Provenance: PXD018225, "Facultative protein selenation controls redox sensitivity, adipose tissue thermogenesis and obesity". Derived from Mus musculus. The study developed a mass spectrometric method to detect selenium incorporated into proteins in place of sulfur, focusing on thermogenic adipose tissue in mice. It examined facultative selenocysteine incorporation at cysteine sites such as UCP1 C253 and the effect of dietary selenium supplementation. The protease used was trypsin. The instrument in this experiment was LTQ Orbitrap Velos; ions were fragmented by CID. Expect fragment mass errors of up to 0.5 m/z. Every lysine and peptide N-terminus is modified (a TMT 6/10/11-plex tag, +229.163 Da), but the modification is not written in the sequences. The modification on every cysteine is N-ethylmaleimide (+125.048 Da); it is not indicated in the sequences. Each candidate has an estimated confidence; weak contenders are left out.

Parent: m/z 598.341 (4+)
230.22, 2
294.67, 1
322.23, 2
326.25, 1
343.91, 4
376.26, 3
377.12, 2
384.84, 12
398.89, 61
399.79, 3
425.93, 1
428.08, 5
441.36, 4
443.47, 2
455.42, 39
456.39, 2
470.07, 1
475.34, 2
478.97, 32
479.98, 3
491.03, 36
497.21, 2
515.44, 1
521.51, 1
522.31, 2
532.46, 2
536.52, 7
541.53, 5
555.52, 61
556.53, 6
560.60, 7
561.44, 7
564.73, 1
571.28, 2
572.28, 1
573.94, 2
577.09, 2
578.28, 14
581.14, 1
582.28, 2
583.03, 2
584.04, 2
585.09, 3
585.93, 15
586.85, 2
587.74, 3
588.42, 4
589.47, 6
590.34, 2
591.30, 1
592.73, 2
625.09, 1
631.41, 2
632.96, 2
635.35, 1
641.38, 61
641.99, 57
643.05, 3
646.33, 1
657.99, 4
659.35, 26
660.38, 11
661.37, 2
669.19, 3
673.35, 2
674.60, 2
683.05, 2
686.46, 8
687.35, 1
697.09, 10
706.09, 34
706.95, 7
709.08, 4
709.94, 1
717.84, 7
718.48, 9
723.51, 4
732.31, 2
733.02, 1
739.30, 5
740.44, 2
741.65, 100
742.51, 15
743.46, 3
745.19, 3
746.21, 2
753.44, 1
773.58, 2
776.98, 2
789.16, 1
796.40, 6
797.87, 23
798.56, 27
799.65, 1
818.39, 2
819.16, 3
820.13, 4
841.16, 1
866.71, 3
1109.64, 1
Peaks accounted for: 589.47 [y3+ +GKR]; 686.46 [y4+ +P]; 478.97 [y7++ +AAQ]; 641.38 [y10++ +PLD]; 706.09 [y11++ +E]; 741.65 [y12++ +A]; 797.87 [y13++ +L]; 866.71 [y14++ +H]; 578.28 [y14+++]; 441.36 [b2+ +NP]; 588.42 [b3+ +F]; 659.35 [b4+ +A]; 796.40 [b5+ +H]; 398.89 [b5++]; 455.42 [b6++ +L]; 491.03 [b7++ +A]; 555.52 [b8++ +E]; 717.84 [b11++ +PLD]; 697.09 [y11-H2O++]; 590.34 [y3+ 13C]; 687.35 [y4+ 13C]
Ranking:
1. NPFAHLAEPLDAAQPGKR [99%]
Formula: C102[13C]8H174N28[15N]2O29; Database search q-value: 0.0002; Neutral mass: 2389.335 Da